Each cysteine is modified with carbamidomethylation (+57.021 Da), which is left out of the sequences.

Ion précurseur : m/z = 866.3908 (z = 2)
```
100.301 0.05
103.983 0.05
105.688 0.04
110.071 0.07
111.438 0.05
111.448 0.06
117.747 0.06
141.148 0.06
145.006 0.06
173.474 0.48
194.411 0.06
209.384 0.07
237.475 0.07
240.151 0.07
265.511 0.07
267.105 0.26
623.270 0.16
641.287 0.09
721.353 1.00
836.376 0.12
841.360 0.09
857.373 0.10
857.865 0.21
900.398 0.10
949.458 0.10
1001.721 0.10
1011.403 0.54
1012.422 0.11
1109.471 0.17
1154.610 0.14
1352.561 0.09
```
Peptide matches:
1) HELNECLDPFNTSR 90%
Modifications: only the fixed ones
Monoisotopic mass: 1730.7682 Da
Matched intensity: 56%
Protein: mRNA cleavage and polyadenylation specificity factor complex associated protein (ppn1, B6K4E4)
Stretches of unproven order: H1-E2, N4-E5, P9-R14
Peaks accounted for: [(110.07, "immonium H"), (267.11, "b2+"), (623.27, "b5+"), (721.35, "y6+"), (836.38, "y7+"), (857.37, "precursor-H2O++"), (857.87, "precursor-NH3++"), (949.46, "y8+"), (1011.40, "b8+"), (1352.56, "y11+")]

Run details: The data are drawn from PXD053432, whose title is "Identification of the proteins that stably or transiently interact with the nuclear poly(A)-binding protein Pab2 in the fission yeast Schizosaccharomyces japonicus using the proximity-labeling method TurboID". This sample is of Schizosaccharomyces japonicus origin. Experimental condition: material: vegetative cells; genotype: Pab2-TurboID fusion; treatment: bait: Pab2-TurboID proximity labeling; extract: streptavidin enrichment of biotinylated proteins. Digestion: trypsin. MS2 spectra: HCD, acquired on Orbitrap Fusion.